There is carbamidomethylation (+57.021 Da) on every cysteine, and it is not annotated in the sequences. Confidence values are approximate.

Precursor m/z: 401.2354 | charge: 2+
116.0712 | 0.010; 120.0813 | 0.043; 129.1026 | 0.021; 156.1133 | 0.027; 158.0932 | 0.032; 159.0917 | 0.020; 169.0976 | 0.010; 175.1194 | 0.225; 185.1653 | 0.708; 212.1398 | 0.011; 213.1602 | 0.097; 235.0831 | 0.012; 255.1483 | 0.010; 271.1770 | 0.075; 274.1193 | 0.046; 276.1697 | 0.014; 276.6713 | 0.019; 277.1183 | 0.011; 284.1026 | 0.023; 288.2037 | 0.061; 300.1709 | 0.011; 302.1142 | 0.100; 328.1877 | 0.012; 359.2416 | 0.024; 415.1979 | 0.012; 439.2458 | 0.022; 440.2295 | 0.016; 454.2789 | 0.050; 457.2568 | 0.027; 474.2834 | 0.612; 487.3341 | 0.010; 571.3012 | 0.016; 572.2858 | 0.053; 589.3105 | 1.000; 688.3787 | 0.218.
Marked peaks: y4 (589.31) | a2 (185.17) | y3 (474.28) | y1 (175.12) | y5 (688.38) | int. DW (302.11) | b2 (213.16) | y2-NH3 (271.18) | y2 (288.20) | y4-NH3 (572.29) | int. DW-CO (274.12) | y1-NH3 (158.09) | y3-NH3 (457.26) | Imm-W (159.09) | y4-H2O (571.30) | b3 (328.19) | int. DWL (415.20) | int. WL (300.17)
Proposed peptide: LVDWLR
P(correct): 0.99
Molecular formula: C38H60N10O9
Theoretical neutral mass: 800.4545 Da
Precursor error: +2.2 ppm
Share of listed intensity explained: 91%
Bonds covered: 5 of 5
Organism: Homo sapiens
Neutral mass: 800.456 Da
Stretches of unproven order: none

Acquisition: The sample material stems from Homo sapiens. Proteins were proteolysed with trypsin. The method of fragmentation was HCD.